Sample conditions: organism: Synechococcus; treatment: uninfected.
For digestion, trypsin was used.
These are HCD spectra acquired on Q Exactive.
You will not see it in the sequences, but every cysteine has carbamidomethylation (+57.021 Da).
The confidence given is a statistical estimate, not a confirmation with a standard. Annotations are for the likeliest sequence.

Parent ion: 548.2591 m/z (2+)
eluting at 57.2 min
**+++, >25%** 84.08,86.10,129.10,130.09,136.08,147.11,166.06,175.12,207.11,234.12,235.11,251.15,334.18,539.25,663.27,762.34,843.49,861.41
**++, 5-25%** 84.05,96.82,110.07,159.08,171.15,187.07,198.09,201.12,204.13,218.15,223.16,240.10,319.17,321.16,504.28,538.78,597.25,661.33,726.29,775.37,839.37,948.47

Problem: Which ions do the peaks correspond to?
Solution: [(136.08, "imm Y"), (175.12, "y1"), (207.11, "a2"), (235.11, "b2"), (334.18, "b3"), (539.25, "precursor-H2O++"), (663.27, "y6"), (762.34, "y7"), (861.41, "y8")]

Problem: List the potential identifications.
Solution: YAVVNDDSGR
ID confidence: firm, 99%